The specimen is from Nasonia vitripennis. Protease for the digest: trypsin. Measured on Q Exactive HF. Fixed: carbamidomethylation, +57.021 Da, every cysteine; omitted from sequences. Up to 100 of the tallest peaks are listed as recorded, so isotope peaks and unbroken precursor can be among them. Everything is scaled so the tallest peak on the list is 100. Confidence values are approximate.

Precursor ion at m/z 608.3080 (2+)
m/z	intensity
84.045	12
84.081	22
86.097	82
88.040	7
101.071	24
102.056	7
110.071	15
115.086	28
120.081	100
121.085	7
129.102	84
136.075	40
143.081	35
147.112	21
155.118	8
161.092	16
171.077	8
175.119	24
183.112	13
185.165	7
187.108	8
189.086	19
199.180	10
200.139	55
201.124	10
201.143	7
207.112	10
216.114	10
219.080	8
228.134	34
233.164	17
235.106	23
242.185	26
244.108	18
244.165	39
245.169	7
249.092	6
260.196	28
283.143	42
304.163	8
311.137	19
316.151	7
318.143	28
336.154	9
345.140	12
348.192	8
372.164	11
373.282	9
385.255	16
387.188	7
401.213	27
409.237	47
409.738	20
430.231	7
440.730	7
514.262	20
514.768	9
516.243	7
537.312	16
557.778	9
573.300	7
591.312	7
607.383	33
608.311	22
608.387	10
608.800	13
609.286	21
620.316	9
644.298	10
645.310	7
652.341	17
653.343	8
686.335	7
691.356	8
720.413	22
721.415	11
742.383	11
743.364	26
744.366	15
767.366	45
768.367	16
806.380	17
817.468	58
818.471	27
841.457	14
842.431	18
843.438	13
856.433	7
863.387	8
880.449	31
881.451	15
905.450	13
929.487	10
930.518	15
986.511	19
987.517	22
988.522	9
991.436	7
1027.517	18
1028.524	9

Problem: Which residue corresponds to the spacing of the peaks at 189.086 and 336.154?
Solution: A difference of 147.068 is observed; it matches phenylalanine (F), residue mass 147.068.

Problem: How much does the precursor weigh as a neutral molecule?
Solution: 1214.601 Da, which is the difference m/z − 1.00728 multiplied by 2.

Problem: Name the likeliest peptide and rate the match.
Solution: TSFLDDSFRK
Reliability: 0.90

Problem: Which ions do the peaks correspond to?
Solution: {"84.081": "imm(K-17)", "86.097": "imm(L/I)", "88.040": "imm(D)", "120.081": "imm(F)", "121.085": "imm(F)+i", "129.102": "y1-18", "147.112": "y1", "161.092": "a2", "171.077": "b2-18", "189.086": "b2", "318.143": "b3-18", "336.154": "b3", "348.192": "SFL internal", "440.730": "y7(2+)", "514.262": "y8(2+)", "514.768": "y8(2+)+i", "537.312": "y4", "557.778": "y9(2+)", "652.341": "y5", "653.343": "y5+i", "767.366": "y6", "768.367": "y6+i", "880.449": "y7", "881.451": "y7+i", "1027.517": "y8", "1028.524": "y8+i"}

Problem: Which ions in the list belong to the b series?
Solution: b2 and b3.

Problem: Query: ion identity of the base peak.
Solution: The signal at m/z 120.081 corresponds to imm(F), namely the immonium ion of phenylalanine.

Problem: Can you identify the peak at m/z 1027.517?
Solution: The ion y8 accounts for m/z 1027.517: the last 8 residues (FLDDSFRK), charge 1+.

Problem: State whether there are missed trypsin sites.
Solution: The enzyme failed to cut after R9, giving a count of 1.